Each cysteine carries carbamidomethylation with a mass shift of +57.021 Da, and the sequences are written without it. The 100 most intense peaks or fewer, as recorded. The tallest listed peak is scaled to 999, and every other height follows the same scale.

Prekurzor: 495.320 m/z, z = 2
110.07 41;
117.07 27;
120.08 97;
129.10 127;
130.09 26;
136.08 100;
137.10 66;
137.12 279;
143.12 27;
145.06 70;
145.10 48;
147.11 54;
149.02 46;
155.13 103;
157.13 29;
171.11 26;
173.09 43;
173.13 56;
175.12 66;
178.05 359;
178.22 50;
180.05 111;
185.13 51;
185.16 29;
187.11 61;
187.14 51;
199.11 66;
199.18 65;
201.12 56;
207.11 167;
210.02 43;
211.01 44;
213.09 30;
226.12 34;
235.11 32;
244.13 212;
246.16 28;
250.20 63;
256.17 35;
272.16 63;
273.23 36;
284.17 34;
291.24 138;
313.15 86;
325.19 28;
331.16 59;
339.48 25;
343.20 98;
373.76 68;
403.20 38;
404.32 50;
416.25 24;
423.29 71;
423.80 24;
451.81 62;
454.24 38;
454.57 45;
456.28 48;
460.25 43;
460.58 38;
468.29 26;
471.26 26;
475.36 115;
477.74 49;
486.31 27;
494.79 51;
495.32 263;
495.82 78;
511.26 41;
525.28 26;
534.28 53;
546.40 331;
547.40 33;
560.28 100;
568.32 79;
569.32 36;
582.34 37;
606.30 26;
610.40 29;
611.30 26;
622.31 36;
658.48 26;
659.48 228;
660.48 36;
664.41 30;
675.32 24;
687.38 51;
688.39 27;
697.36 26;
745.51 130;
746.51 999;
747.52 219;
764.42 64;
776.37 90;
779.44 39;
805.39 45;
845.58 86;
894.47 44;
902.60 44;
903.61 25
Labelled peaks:
ion	m/z
y1	155.13
y2	291.24
y3	404.32
y4	475.36
y5	546.40
y6	659.48
y7	746.51
y7++	373.76
y8	845.58
y8++	423.29
y9	902.60
y9++	451.81
b2	145.06
b3	244.13
b4	331.16
y1-H2O	137.12
y2-H2O	273.23
b3-H2O	226.12
b4-H2O	313.15
a2	117.07
prec-H2O++	486.31
prec++	495.32
internal-LAA	256.17
internal-SLA	272.16
internal-SLAA	343.20
y8++ 13C	423.80
prec++ 13C	495.82
y5 13C	547.40
y6 13C	660.48
y7 13C	747.52
Top candidate: SGVSLAALK(+8.01)K(+8.01)
Match probability: 99%
PTMs: a heavy SILAC label on K9 and a heavy SILAC label on K10; Chemical formula: C31[13C]12H80N8[15N]4O13; Monoisotopic mass: 988.6252 Da; Bonds covered: 9 of 9; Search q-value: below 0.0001; Order not shown by the fragments: none

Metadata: The specimen is from Homo sapiens. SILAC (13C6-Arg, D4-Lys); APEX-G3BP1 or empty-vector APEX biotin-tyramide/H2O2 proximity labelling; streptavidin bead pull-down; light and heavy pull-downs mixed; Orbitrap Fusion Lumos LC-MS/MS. Proteolysis: trypsin. The peptide ions were fragmented by HCD; the mass spectrometer was Orbitrap Fusion Lumos.